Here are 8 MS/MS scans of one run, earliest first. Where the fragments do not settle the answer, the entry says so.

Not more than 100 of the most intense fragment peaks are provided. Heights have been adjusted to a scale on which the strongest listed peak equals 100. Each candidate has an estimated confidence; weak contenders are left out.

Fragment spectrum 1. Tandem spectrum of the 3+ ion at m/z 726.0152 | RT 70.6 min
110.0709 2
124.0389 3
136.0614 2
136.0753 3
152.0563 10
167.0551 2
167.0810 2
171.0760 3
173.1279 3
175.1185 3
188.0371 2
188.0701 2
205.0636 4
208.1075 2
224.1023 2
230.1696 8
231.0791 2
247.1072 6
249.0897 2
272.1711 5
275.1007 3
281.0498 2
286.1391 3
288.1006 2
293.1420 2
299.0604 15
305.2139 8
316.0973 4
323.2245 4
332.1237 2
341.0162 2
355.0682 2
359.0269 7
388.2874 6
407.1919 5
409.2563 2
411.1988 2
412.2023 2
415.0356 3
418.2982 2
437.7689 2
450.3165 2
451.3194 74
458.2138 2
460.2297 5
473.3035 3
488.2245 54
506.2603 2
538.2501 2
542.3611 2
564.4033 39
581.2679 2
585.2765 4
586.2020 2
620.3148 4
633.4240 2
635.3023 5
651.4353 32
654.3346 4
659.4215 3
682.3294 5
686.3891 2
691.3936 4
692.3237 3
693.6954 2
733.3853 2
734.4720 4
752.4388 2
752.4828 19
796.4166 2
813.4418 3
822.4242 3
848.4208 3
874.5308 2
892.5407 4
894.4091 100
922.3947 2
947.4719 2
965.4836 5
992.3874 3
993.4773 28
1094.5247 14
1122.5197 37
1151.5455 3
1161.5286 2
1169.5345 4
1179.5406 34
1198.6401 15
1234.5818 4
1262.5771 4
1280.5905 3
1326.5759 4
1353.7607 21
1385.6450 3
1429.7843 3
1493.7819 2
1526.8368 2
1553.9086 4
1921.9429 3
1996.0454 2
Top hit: [Acetyl]-S[Phospho]YGRPPPDVEGM[Oxidation]TSLK[TMTpro]
Probability: 99%
Not ruled out: n/a
Elemental formula: C85[13C]7H148N21[15N]2O33PS
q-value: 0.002
Protein: Serine/arginine-rich splicing factor 2 (Srsf2, Q62093)
Precursor neutral mass: 2175.024 Da
Peaks accounted for: y1 at 451.3194 | y2 at 564.4033 | y3 at 651.4353 | y4 at 752.4828 | y11 at 1493.7819 | b4 at 586.2020 | b8 at 992.3874 | y3-H2O at 633.4240 | y4-H2O at 734.4720 | y6-CH4SO at 892.5407 | y11-CH4SO at 1429.7843 | y12-CH4SO at 1526.8368 | b2-H3PO4 at 275.1007 | b2-H2O at 355.0682 | b3-H3PO4 at 332.1237 | b4-H3PO4 at 488.2245 | b5-H3PO4 at 585.2765 | b5-H3PO4²⁺ at 293.1420 | b6-H3PO4 at 682.3294 | b8-H3PO4 at 894.4091 | b9-H3PO4 at 993.4773 | b10-H3PO4 at 1122.5197 | b11-H3PO4 at 1179.5406 | b12-H3PO4 at 1326.5759 | internal-GM[Oxidation] at 205.0636 | internal-M[Oxidation]T-H2O at 231.0791 | internal-M[Oxidation]T at 249.0897 | internal-VEG at 286.1391 | internal-PPPD at 407.1919 | internal-PPPDV at 506.2603 | internal-PPDVE at 538.2501 | internal-PPPDVE at 635.3023 | imm. Y at 136.0753 | tag ion at 305.2139

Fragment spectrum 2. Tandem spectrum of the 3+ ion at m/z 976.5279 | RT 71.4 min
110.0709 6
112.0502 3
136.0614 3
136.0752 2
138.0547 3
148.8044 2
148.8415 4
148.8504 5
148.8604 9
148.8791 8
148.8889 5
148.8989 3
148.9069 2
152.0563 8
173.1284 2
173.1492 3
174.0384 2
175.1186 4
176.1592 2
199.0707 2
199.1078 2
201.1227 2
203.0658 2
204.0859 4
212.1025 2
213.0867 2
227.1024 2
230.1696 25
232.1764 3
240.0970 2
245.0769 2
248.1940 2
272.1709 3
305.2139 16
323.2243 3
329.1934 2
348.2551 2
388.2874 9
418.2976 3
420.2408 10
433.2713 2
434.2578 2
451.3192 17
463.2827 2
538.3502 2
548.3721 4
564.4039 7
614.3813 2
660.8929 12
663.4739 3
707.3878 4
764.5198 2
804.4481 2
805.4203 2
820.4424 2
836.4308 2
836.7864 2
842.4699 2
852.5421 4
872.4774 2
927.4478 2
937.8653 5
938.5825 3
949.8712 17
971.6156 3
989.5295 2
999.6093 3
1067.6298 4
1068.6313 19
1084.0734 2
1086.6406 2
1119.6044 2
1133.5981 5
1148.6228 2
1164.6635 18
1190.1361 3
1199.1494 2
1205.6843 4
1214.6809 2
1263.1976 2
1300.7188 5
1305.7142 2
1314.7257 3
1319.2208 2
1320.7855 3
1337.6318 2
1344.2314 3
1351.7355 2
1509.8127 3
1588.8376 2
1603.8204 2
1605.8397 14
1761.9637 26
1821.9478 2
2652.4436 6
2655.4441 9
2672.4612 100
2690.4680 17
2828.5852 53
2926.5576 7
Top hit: [TMTpro]-DK[TMTpro]FS[Phospho]PTQDRPESSTVLK[TMTpro]
Probability: 60%
Not ruled out: [TMTpro]-DK[TMTpro]FSPT[Phospho]QDRPESSTVLK[TMTpro], 40%
Protein: Serine/arginine repetitive matrix protein 2 (Srrm2, Q8BTI8)
Precursor neutral mass: 2926.562 Da
Peaks accounted for (top candidate): y1 at 451.3192 | y2 at 564.4039 | y3 at 663.4739 | y4 at 764.5198 | y6 at 938.5825 | y7 at 1067.6298 | y9 at 1320.7855 | y9²⁺ at 660.8929 | y13 at 1761.9637 | y16³⁺ at 836.7864 | b1 at 420.2408 | b2 at 852.5421 | b3 at 999.6093 | y13-H2O²⁺ at 872.4774 | y15-H3PO4²⁺ at 989.5295 | y16-H3PO4²⁺ at 1205.6843 | b4-H3PO4 at 1068.6313 | b8-H3PO4 at 1509.8127 | b14-H3PO4²⁺ at 1084.0734 | b15-H3PO4²⁺ at 1133.5981 | b16-H3PO4²⁺ at 1190.1361 | a3 at 971.6156 | tag ion at 305.2139

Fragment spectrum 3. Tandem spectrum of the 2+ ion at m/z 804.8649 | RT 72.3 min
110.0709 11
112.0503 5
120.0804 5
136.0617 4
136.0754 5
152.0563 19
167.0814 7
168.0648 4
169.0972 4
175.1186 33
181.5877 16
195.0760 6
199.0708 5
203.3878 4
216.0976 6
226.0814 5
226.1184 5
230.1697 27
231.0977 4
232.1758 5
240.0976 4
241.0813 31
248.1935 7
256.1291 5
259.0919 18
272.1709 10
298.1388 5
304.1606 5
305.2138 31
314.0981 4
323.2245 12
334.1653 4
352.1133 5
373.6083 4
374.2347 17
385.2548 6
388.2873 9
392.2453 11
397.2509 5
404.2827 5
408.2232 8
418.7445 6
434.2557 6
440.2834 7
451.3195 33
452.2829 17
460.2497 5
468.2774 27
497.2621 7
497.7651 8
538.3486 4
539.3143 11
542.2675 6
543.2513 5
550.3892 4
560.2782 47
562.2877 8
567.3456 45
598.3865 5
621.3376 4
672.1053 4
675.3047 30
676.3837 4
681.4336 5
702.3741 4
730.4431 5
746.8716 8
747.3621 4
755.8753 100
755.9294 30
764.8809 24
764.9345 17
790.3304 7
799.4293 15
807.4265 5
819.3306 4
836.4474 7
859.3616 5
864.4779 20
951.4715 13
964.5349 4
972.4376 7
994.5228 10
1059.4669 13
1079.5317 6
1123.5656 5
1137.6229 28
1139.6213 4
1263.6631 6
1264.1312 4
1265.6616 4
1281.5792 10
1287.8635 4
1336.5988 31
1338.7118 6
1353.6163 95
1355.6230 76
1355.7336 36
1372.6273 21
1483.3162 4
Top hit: [TMTpro]-FSLS[Phospho]DDQQER
Probability: 99%
Not ruled out: n/a
Elemental formula: C58[13C]7H103N16[15N]2O27P
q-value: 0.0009
Protein: Ankyrin repeat domain-containing protein 11 (Ankrd11, E9Q4F7)
Precursor neutral mass: 1607.715 Da
Peaks accounted for: y1 at 175.1186 | y2 at 304.1606 | y4 at 560.2782 | y5 at 675.3047 | y6 at 790.3304 | b1 at 452.2829 | b2 at 539.3143 | y4-H2O at 542.2675 | y4-NH3 at 543.2513 | y8-H3PO4 at 972.4376 | y9-H3PO4 at 1059.4669 | b5-H3PO4 at 836.4474 | b6-H3PO4 at 951.4715 | b7-H3PO4 at 1079.5317 | prec-H3PO4²⁺ at 755.8753 | imm. F at 120.0804 | tag ion at 305.2138

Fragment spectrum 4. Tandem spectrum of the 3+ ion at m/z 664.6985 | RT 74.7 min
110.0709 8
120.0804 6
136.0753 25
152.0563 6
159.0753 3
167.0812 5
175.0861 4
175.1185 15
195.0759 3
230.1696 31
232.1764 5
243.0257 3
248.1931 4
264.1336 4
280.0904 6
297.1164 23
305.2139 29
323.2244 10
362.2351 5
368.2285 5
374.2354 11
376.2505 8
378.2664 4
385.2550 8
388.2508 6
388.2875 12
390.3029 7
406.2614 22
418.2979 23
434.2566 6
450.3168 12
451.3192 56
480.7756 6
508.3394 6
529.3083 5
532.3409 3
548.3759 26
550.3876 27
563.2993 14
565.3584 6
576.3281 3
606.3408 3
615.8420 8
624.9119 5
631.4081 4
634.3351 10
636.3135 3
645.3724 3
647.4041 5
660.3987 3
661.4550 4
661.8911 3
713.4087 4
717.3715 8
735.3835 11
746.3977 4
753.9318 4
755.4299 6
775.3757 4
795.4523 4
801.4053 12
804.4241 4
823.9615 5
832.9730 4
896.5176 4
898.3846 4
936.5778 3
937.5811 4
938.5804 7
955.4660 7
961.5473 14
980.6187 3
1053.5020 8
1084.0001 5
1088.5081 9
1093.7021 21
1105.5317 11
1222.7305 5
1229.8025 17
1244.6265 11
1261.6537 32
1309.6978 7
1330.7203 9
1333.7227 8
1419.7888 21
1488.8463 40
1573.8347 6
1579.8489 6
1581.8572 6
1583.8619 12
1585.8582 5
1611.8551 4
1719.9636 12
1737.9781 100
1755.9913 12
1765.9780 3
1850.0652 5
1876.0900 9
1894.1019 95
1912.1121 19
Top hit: [TMTpro]-TPS[Phospho]NDLYK[TMTpro]PLR
Probability: 95%
Not ruled out: n/a
Elemental formula: C74[13C]14H145N18[15N]4O27P
Protein: Programmed cell death 6-interacting protein (Pdcd6ip, Q9WU78)
Precursor neutral mass: 1991.074 Da
Peaks accounted for: y1 at 175.1185 | y3 at 385.2550 | y5 at 980.6187 | y6 at 1093.7021 | y8²⁺ at 661.8911 | b1 at 406.2614 | b8²⁺ at 804.4241 | y3-NH3 at 368.2285 | y10-H3PO4 at 1488.8463 | b5-H3PO4 at 801.4053 | b8-H3PO4²⁺ at 755.4299 | a1 at 378.2664 | imm. Y at 136.0753 | tag ion at 305.2139

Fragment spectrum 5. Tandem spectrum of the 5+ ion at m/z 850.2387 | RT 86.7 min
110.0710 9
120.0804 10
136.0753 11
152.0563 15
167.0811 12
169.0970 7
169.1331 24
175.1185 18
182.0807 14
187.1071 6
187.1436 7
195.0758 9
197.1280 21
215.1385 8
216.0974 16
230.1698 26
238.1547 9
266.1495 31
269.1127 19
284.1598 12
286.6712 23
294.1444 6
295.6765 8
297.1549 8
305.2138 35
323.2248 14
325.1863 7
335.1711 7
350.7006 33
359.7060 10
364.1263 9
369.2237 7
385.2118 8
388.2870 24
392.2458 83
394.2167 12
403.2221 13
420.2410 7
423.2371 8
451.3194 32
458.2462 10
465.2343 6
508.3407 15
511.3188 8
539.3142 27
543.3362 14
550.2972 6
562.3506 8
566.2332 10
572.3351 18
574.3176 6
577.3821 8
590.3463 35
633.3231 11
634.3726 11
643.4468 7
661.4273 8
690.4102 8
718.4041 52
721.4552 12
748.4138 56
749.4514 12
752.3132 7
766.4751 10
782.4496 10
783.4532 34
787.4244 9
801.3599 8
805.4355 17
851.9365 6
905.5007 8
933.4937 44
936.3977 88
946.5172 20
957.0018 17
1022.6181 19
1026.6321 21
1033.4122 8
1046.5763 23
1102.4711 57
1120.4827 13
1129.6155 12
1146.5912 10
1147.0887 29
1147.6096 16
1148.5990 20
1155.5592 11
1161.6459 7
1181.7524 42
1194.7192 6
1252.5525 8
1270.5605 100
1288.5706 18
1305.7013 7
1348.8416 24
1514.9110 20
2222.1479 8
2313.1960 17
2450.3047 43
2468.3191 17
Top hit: [TMTpro]-DTLNPVAVPVSSPTATK[TMTpro]PSPANTAS[Phospho]PC[Carbamidomethyl]TSNINPPR
Probability: 25%
Not ruled out: [TMTpro]-DTLNPVAVPVSS[Phospho]PTATK[TMTpro]PSPANTASPC[Carbamidomethyl]TSNINPPR, 15%; [TMTpro]-DTLNPVAVPVSSPTATK[TMTpro]PS[Phospho]PANTASPC[Carbamidomethyl]TSNINPPR, 10%; other, 50%
Precursor neutral mass: 4246.157 Da
Peaks accounted for (top candidate): y1 at 175.1185 | y3 at 369.2237 | y10 at 1155.5592 | b1 at 420.2410 | b3 at 634.3726 | b4 at 748.4138 | a1 at 392.2458 | tag ion at 305.2138

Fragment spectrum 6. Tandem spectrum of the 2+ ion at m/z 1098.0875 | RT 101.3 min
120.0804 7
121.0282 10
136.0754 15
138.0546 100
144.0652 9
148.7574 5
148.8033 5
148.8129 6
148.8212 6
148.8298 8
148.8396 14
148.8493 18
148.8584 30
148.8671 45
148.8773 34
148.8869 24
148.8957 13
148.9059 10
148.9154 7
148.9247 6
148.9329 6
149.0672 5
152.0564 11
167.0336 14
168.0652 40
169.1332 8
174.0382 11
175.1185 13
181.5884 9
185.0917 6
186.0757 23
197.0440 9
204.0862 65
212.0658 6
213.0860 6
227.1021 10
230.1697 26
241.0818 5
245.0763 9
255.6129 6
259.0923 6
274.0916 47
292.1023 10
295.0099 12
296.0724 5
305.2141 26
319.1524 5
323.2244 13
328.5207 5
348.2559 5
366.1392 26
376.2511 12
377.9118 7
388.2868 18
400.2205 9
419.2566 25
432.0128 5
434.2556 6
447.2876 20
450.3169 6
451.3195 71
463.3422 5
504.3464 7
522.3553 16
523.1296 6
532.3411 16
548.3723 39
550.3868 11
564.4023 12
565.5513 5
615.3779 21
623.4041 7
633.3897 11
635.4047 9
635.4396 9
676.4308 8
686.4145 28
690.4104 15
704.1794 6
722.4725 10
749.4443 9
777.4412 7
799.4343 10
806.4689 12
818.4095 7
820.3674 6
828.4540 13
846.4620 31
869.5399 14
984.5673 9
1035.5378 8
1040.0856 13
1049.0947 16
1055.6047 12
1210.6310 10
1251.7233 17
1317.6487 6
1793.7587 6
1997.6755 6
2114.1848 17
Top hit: [TMTpro]-NITGSS[Phospho]PVADFSAIK[TMTpro]
Probability: 98%
Not ruled out: n/a
Elemental formula: C82[13C]14H158N19[15N]4O32P
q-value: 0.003
Protein: Epidermal growth factor receptor substrate 15 (Eps15, P42567)
Precursor neutral mass: 2194.160 Da
Peaks accounted for: y1 at 451.3195 | y2 at 564.4023 | y3 at 635.4396 | y4 at 722.4725 | y5 at 869.5399 | y6 at 984.5673 | y7 at 1055.6047 | y9 at 1251.7233 | b1 at 419.2566 | b2 at 532.3411 | b3 at 633.3897 | b4 at 690.4104 | b5 at 777.4412 | b3-H2O at 615.3779 | b6-H3PO4 at 846.4620 | a2 at 504.3464 | a5 at 749.4443 | prec-H3PO4²⁺ at 1049.0947 | imm. F at 120.0804 | tag ion at 305.2141

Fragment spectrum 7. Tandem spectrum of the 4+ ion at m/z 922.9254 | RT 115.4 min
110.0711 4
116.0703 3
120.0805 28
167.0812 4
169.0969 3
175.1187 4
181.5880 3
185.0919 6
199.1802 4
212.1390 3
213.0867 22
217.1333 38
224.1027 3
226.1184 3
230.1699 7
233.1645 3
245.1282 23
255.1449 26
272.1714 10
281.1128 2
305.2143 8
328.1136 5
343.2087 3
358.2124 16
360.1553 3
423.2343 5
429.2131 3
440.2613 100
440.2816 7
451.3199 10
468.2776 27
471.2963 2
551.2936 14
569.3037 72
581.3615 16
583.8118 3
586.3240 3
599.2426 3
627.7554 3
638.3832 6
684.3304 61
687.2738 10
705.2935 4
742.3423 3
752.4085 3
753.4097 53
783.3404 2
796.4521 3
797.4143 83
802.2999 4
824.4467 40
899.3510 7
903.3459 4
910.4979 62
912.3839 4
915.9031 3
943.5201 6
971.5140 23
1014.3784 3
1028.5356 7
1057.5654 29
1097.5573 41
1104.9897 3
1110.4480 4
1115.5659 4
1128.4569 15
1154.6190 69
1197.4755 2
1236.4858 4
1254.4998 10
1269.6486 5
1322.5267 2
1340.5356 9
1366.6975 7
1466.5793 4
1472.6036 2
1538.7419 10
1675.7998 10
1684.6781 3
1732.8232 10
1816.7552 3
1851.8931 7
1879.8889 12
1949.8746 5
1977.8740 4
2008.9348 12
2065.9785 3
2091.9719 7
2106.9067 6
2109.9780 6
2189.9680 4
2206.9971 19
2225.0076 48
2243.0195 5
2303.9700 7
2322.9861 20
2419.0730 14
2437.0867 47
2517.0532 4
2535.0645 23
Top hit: [TMTpro]-YLGDAFGS[Phospho]PQTDHGFETDPDPFLLDEPAPR
Probability: 75%
Not ruled out: [TMTpro]-YLGDAFGSPQT[Phospho]DHGFETDPDPFLLDEPAPR, 25%
Protein: Zinc finger protein 395 (Zfp395, E9Q5N9)
Precursor neutral mass: 3687.672 Da
Peaks accounted for (top candidate): y1 at 175.1187 | y2 at 272.1714 | y3 at 343.2087 | y4 at 440.2613 | y5 at 569.3037 | y6 at 684.3304 | y7 at 797.4143 | y8 at 910.4979 | y9 at 1057.5654 | y10 at 1154.6190 | y11 at 1269.6486 | y12 at 1366.6975 | b1 at 468.2776 | b2 at 581.3615 | b3 at 638.3832 | b4 at 753.4097 | b5 at 824.4467 | b6 at 971.5140 | b7 at 1028.5356 | b14²⁺ at 915.9031 | b15 at 1977.8740 | b16 at 2106.9067 | b18 at 2322.9861 | b20 at 2535.0645 | y2-NH3 at 255.1449 | y4-NH3 at 423.2343 | y5-H2O at 551.2936 | b8-H3PO4 at 1097.5573 | b12-H3PO4 at 1538.7419 | b13-H3PO4 at 1675.7998 | b14-H3PO4 at 1732.8232 | b15-H3PO4 at 1879.8889 | b16-H3PO4 at 2008.9348 | b17-H3PO4 at 2109.9780 | b18-H3PO4 at 2225.0076 | b20-H3PO4 at 2437.0867 | b20-H2O at 2517.0532 | a1 at 440.2816 | a5 at 796.4521 | a6 at 943.5201 | a15 at 1949.8746 | internal-PA at 169.0969 | internal-DP-CO at 185.0919 | internal-DP at 213.0867 | internal-PF-CO at 217.1333 | internal-PQ at 226.1184 | internal-PF at 245.1282 | internal-DPD at 328.1136 | internal-PFL at 358.2124 | internal-DPF at 360.1553 | internal-PFLL at 471.2963 | internal-PFLLD at 586.3240 | imm. H at 110.0711 | imm. F at 120.0805 | tag ion at 305.2143

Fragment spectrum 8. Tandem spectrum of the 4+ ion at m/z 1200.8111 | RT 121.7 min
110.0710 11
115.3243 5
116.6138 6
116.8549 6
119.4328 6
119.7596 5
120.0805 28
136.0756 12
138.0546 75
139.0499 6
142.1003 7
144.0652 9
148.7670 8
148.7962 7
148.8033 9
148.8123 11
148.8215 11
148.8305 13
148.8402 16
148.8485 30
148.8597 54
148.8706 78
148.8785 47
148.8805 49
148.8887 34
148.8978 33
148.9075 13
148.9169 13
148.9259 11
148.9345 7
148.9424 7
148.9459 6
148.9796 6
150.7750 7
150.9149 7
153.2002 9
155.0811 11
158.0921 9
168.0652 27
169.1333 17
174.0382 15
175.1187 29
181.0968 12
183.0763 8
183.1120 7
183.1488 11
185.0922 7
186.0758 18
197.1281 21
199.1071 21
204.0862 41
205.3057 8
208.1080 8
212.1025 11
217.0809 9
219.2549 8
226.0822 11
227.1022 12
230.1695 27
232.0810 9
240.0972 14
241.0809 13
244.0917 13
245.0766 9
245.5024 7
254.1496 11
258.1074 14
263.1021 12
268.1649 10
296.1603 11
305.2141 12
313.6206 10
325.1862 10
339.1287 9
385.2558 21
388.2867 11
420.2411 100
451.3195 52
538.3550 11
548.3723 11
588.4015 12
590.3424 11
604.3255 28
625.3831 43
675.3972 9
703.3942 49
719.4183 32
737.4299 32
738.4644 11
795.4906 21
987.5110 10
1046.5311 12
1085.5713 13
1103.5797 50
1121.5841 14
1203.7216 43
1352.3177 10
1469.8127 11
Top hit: [TMTpro]-DPSVLDDT[Phospho]ASQPGDSDEAFDFFEQQDEVQPPTLGLSSK[TMTpro]
Probability: 35%
Not ruled out: [TMTpro]-DPSVLDDTAS[Phospho]QPGDSDEAFDFFEQQDEVQPPTLGLSSK[TMTpro], 30%; [TMTpro]-DPSVLDDTASQPGDS[Phospho]DEAFDFFEQQDEVQPPTLGLSSK[TMTpro], 20%
Protein: HCLS1-binding protein 3 (Hs1bp3, Q3TC93)
Precursor neutral mass: 4799.215 Da
Peaks accounted for (top candidate): y1 at 451.3195 | y2 at 538.3550 | y3 at 625.3831 | y4 at 738.4644 | y5 at 795.4906 | y9 at 1203.7216 | b1 at 420.2411 | b3 at 604.3255 | b4 at 703.3942 | b7 at 1046.5311 | a4 at 675.3972 | internal-PPT at 296.1603 | internal-VQP at 325.1862 | imm. F at 120.0805 | tag ion at 305.2141

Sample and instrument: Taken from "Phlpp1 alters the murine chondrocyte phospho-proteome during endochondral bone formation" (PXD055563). Species: Mus musculus. Experimental condition: material: chondrocytes; extract: phosphopeptide enriched (Fe-NTA); fraction: 02. Cleavage enzyme: trypsin. The mass spectrometer used for acquisition was Orbitrap Fusion Lumos.